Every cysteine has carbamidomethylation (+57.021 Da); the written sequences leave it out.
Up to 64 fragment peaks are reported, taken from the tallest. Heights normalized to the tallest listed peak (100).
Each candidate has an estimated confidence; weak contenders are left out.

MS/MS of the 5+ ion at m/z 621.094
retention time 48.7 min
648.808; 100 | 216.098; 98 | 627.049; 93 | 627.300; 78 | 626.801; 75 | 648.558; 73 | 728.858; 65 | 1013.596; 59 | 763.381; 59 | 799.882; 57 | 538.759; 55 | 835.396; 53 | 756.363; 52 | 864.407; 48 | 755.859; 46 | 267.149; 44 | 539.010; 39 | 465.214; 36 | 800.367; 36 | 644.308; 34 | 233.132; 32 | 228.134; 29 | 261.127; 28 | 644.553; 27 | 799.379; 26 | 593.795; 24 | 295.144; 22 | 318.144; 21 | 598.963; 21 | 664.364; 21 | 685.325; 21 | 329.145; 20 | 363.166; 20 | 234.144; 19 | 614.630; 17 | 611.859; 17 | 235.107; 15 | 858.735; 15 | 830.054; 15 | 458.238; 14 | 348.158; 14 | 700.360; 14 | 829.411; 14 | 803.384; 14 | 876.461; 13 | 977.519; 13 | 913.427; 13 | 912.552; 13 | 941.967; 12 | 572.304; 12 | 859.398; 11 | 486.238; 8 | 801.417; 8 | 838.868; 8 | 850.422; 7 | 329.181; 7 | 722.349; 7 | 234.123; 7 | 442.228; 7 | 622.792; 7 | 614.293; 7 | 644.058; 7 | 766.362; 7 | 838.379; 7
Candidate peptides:
#1 TNFFSPGEHSNPSNKPTVEDNHGPYISK isolated at M+1 (85%)
Modifications: none
Elemental formula: C136H198N38O46
Matched intensity: 22%
Bonds covered: 10 of 27
Protein match: Zinc finger protein 106 (ZNF106, Q9H2Y7)
Protein's organism: Homo sapiens
Peak labels: 216.098 [b2], 234.144 [y2], 318.144 [internal GPY], 363.166 [b3], 458.238 [y8 2+], 486.238 [y13 3+], 664.364 [y6], 728.858 [y13 2+], 801.417 [y7], 835.396 [y23 3+], 864.407 [y24 3+], 913.427 [y25 3+], 941.967 [y17 2+]

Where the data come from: Sample source (organism): Homo sapiens. Experimental condition: strain: U2OS; treatment: untreated; time: 0 h; extract: His10-SUMO-2 conjugate purification (denaturing). The proteins were cleaved with trypsin. The technique used to fragment the peptides was HCD.